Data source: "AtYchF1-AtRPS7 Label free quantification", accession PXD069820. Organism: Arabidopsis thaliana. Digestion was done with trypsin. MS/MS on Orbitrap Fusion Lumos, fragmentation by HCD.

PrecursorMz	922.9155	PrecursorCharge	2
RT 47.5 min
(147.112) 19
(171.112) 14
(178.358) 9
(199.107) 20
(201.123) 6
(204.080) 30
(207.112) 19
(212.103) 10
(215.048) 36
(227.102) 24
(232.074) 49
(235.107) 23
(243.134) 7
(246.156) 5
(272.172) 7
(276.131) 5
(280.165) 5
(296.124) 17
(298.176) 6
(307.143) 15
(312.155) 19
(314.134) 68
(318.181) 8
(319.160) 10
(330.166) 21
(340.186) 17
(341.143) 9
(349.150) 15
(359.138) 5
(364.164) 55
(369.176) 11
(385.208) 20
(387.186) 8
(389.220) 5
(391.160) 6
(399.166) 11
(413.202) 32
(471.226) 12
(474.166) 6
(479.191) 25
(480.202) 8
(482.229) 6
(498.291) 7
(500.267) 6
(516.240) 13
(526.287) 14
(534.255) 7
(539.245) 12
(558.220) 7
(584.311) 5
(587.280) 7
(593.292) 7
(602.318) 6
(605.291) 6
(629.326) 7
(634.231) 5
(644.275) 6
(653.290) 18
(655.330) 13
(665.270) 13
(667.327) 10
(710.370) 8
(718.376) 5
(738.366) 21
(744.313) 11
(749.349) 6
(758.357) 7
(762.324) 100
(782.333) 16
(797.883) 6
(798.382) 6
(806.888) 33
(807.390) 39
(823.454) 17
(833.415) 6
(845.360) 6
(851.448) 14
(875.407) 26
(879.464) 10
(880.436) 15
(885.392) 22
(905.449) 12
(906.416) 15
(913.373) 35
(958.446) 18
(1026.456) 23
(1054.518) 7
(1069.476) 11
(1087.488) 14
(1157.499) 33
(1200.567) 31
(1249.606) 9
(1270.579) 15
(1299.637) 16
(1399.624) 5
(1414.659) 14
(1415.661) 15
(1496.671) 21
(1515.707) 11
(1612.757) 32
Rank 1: YANPEIMIMENGYGDK
Match confidence: 99%
Next best: none
Formula: C80H121N19O27S2 | Mass error: +2.4 ppm | Intensity explained: 18% | Precursor neutral mass: 1843.816 Da
Fragment ions: y1 (147.112); a2 (207.112); b2 (235.107); y3 (319.160); b3 (349.150); y4 (482.229); y5 (539.245); b5-NH3 (558.220); y6 (653.290); y7 (782.333); y8 (913.373); y9 (1026.456); y10 (1157.499); y11 (1270.579); y12 (1399.624); y13 (1496.671)